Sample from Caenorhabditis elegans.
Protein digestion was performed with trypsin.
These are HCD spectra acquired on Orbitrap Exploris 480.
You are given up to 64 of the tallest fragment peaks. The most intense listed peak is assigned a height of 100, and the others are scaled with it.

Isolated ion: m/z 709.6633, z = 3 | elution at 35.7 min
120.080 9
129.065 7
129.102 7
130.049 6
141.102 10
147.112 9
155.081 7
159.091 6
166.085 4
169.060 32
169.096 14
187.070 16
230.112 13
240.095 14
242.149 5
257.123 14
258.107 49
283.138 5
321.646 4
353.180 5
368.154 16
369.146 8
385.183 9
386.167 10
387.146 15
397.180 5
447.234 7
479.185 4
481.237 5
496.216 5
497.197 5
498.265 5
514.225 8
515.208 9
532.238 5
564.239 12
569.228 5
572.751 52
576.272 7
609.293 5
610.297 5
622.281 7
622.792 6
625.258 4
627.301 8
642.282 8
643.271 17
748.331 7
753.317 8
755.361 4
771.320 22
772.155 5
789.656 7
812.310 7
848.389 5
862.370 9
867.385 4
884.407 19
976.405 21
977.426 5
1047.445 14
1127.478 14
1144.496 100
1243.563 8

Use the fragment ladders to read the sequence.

The neutral mass is 2125.968 Da for the 3+ precursor at m/z 709.6633.

Start at 19.018 (water plus a proton) and follow the y series from the C-terminus:
y1 147.112: +128.094 = K
y3 447.234: +300.122 = a gap consistent with H + Y, or N + W
y4 576.272: +129.038 = E
y6 748.331: +172.059 = a gap consistent with D + G
y7 862.370: +114.039 = N
y8 976.405: +114.035 = N
y9 1047.445: +71.040 = A
y10 1144.496: +97.051 = P
y11 1243.563: +99.067 = V
The whole peptide (MH+) lies 883.41 above the last y ion, matching a gap that this step does not resolve

The b ions, taken from the N-terminus, build up from a proton (1.007):
b1 130.049: +129.042 = perhaps E
b2 187.070: +57.021 = G
b3 258.107: +71.037 = A
b4 387.146: +129.039 = E
b5 515.208: +128.062 = Q
b6 643.271: +128.063 = Q
b7 771.320: +128.049 = Q
b8 884.407: +113.087 = L/I

Partial sequence: [gap 129.042]GAEQQQLVPANN[gap 172.059]E[gap 300.122]K. Each L may be isoleucine.

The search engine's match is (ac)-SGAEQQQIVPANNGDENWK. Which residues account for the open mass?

(ac)-S accounts for the 129.042 gap (calc. 129.043).
GD accounts for the 172.059 gap (calc. 172.048).
NW accounts for the 300.122 gap (calc. 300.122).
Calculated mass 2125.966 Da; observed 2125.968 Da.

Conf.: high, 99%
Peak assignments:
| m/z | ion |
|---|---|
| 129.07 | internal GA |
| 129.10 | y1-H2O |
| 130.05 | b1 |
| 141.10 | internal PA-CO |
| 147.11 | y1 |
| 159.09 | imm W |
| 169.06 | b2-H2O |
| 169.10 | internal PA |
| 187.07 | b2 |
| 230.11 | a3 |
| 240.10 | b3-H2O |
| 242.15 | internal QI |
| 257.12 | internal QQ |
| 258.11 | b3 |
| 283.14 | internal PAN |
| 368.15 | internal EQQ-H2O |
| 385.18 | internal QQQ |
| 386.17 | internal EQQ |
| 387.15 | b4 |
| 397.18 | internal PANN |
| 447.23 | y3 |
| 497.20 | b5-H2O |
| 498.27 | internal QQQI |
| 514.23 | internal EQQQ |
| 515.21 | b5 |
| 564.24 | y10-NH3++ |
| 569.23 | internal PANNGD |
| 572.75 | y10++ |
| 576.27 | y4 |
| 622.28 | y11++ |
| 625.26 | b6-H2O |
| 643.27 | b6 |
| 748.33 | y6 |
| 753.32 | b7-H2O |
| 771.32 | b7 |
| 862.37 | y7 |
| 867.39 | b8-NH3 |
| 884.41 | b8 |
| 976.41 | y8 |
| 1047.45 | y9 |
| 1127.48 | y10-NH3 |
| 1144.50 | y10 |
| 1243.56 | y11 |